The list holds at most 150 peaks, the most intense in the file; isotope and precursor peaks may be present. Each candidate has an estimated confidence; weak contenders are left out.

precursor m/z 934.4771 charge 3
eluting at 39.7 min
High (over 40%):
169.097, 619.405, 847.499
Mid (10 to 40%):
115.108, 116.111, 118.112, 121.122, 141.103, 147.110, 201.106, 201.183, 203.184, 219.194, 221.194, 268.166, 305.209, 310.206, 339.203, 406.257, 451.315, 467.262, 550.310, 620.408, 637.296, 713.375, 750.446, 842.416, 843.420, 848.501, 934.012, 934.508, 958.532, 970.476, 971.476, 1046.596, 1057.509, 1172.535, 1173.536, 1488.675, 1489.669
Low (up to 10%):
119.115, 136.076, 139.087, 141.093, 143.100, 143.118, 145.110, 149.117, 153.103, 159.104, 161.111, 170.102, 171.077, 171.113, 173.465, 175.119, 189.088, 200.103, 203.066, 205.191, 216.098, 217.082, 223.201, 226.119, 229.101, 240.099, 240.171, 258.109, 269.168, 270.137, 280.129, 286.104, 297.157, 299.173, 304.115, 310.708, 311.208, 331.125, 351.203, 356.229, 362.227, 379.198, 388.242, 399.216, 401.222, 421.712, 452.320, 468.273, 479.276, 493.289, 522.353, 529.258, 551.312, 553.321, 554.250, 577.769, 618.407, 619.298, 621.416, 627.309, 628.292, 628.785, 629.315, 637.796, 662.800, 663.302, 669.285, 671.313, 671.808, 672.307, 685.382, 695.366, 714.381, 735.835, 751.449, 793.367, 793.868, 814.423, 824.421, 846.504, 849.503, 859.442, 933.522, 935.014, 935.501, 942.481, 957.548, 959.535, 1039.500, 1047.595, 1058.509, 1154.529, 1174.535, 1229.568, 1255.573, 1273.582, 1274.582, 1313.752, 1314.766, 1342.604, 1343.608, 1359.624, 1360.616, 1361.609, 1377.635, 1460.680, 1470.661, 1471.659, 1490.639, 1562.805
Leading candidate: [iTRAQ8plex]-TSGYEQSDTSQPAVAQPMPAK[iTRAQ8plex] - 99%
Formula: C106[13C]14H193N31[15N]2O41S | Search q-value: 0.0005 | Stretches of unproven order: P12-V14, A15-Q16
Annotated peaks:
115.108 → reporter
116.111 → reporter
118.112 → reporter
119.115 → reporter
121.122 → reporter
136.076 → immonium Y
141.103 → int PA-CO
143.118 → int AV-CO
169.097 → int PA
170.102 → int PA M+1
171.077 → int TS-H2O
171.113 → int AV
189.088 → int TS
200.103 → int AQ
201.106 → int PM-CO
203.066 → int SD
216.098 → int QS
217.082 → int DT
226.119 → int QP
229.101 → int PM
240.099 → int EQ-H2O
258.109 → int EQ
268.166 → int PAV
269.168 → int PAV M+1
286.104 → int SDT-H2O
297.157 → int QPA
299.173 → int VAQ
304.115 → int SDT
310.206 → y3²⁺
310.708 → y3²⁺ M+1
331.125 → int QSD
339.203 → int PAVA
406.257 → b1
451.315 → y1
452.320 → y1 M+1
467.262 → int PAVAQ
493.289 → b2
522.353 → y2
550.310 → b3
551.312 → b3 M+1
619.405 → y3
620.408 → y3 M+1
621.416 → y3 M+2
685.382 → a4
695.366 → b4-H2O
713.375 → b4
714.381 → b4 M+1
750.446 → y4
751.449 → y4 M+1
814.423 → a5
842.416 → b5
843.420 → b5 M+1
847.499 → y5
848.501 → y5 M+1
849.503 → y5 M+2
942.481 → a6
958.532 → y6-NH3
959.535 → y6-NH3 M+1
970.476 → b6
971.476 → b6 M+1
1039.500 → b7-H2O
1046.596 → y7
1047.595 → y7 M+1
1057.509 → b7
1058.509 → b7 M+1
1154.529 → b8-H2O
1172.535 → b8
1173.536 → b8 M+1
1174.535 → b8 M+2
1255.573 → b9-H2O
1273.582 → b9
1274.582 → b9 M+1
1313.752 → y10
1314.766 → y10 M+1
1342.604 → b10-H2O
1343.608 → b10-H2O M+1
1360.616 → b10
1361.609 → b10 M+1
1460.680 → a11
1470.661 → b11-H2O
1471.659 → b11-H2O M+1
1488.675 → b11
1489.669 → b11 M+1

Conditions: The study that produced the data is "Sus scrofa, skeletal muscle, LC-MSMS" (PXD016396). Biological source: Sus scrofa domesticus. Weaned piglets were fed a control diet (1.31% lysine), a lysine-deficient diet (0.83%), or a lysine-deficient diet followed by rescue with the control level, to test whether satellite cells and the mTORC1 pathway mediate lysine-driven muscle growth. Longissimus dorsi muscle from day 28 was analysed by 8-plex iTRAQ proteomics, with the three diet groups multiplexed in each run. Muscle lysed in SDS/urea buffer with PMSF, reduced with TCEP, alkylated with iodoacetamide, trypsin digested, iTRAQ 8-plex labelled, pooled and fractionated; nano-LC-MS/MS on an Orbitrap instrument. Sample conditions: run type: fraction series; strain: Duroc x Landrace x Large White crossbred; material: longissimus dorsi skeletal muscle; multiplexed diets: control (1.31% lysine), lysine deficiency (0.83% lysine), lysine rescue, pooled reference; fraction: 10. Proteins were subjected to digestion with trypsin. Mass spectrometer: Orbitrap Fusion. Fragmentation method: HCD.